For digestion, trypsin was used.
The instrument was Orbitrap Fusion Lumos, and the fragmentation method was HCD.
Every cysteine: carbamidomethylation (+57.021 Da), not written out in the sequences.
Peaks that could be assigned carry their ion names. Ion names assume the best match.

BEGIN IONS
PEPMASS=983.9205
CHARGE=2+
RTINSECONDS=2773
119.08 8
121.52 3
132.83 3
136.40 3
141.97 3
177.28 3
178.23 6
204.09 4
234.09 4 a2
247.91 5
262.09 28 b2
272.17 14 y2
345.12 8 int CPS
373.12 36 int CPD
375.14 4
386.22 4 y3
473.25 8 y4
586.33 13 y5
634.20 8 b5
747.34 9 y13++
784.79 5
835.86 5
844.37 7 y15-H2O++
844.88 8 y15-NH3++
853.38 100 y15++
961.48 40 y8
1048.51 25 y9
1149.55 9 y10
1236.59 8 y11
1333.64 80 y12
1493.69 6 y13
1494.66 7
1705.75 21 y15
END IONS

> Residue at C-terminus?
Arginine (R).

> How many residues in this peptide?
17 residues in total.

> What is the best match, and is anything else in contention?
TCPDCPSTSPYDLSNPR
Match probability: 0.99

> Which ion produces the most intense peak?
The annotation at m/z 853.38 is y15++, which stands for the last 15 residues (PDCPSTSPYDLSNPR), charge 2+.